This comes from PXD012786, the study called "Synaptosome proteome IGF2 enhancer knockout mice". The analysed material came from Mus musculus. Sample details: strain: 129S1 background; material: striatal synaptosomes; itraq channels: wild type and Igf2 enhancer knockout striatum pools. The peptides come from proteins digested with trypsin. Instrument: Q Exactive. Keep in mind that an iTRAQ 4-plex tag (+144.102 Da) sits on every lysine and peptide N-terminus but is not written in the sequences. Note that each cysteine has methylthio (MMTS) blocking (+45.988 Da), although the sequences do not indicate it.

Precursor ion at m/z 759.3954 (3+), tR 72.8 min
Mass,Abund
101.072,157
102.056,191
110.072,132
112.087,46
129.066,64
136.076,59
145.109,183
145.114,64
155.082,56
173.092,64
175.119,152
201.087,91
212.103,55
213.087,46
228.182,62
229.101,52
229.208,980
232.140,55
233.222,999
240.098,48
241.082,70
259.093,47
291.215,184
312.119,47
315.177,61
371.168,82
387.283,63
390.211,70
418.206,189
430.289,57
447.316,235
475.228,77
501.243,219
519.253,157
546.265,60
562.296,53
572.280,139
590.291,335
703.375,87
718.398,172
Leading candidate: SGETALGQAEEAAVGQADKR
Match confidence: 0.90
Chemical formula: C88[13C]6H158N28[15N]2O35; Calculated mass: 2275.1648 Da; Error: -0.2 ppm; Intensity explained: 39%; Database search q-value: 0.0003; Protein: A-kinase anchor protein 5 (Akap5, D3YVF0); Stretches of unproven order: G2-E3, G7-D18
Identified fragments: imm(Q) at 101.072 | imm(E) at 102.056 | imm(R-NH3) at 112.087 | tag ion at 145.109 | y1 at 175.119 | b1 at 232.140 | a3 at 390.211 | b3 at 418.206 | y2-NH3 at 430.289 | y2 at 447.316 | b4-H2O at 501.243 | b4 at 519.253 | a5 at 562.296 | b5-H2O at 572.280 | b5 at 590.291 | b6 at 703.375